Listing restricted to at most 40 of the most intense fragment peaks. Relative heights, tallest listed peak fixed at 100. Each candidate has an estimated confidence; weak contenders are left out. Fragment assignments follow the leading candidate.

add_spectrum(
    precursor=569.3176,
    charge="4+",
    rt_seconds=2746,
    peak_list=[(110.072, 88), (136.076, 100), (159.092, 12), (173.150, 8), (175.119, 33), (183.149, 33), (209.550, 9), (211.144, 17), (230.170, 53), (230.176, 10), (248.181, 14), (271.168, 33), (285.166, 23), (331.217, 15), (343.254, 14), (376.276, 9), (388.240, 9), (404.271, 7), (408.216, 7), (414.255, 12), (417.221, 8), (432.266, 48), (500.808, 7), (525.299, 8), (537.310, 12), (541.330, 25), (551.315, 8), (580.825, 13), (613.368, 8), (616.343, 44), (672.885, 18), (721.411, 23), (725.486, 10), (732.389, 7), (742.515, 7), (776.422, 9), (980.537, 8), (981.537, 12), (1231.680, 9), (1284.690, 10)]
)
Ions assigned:
ion	m/z
y1	175.119
y4	742.515
y7 2+	500.808
y8 2+	580.825
y9	1231.680
y9 2+	616.343
y10 2+	672.885
y11 2+	721.411
b1	331.217
b2	432.266
b3 2+	285.166
b4	732.389
b5 2+	417.221
y4-NH3	725.486
b2-H2O	414.255
b3-H2O	551.315
b5-H2O 2+	408.216
a2	404.271
a3	541.330
internal-PL-CO	183.149
internal-PL	211.144
immonium H	110.072
immonium Y	136.076
cleaved tag	230.170
Peptide matches:
1. [TMT6plex]-TTHYTPLAC[Carbamidomethyl]GSNPLK[TMT6plex]R (confident)
Mods: a TMT 6/10/11-plex tag on the N-terminus, carbamidomethylation on C9 and a TMT 6/10/11-plex tag on K15 | Molecular formula: C94[13C]8H166N26[15N]2O28S | Mass error: +2.5 ppm | Bond coverage: 11 of 15 | Protein's organism: Homo sapiens | Neutral mass: 2273.241 Da

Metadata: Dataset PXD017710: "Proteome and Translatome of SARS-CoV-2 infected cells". Organism(s): Homo sapiens. Methanol/chloroform precipitation, urea lysis, LysC/trypsin digestion, C18 SepPak desalting, TMT labelling, pooling, high-pH reversed-phase fractionation (8 fractions); Q Exactive HF. Recorded for this sample: run type: fraction series; material: cells; fraction: 8. The digesting enzyme was trypsin. Fragmentation was carried out by HCD, with Q Exactive HF as the instrument.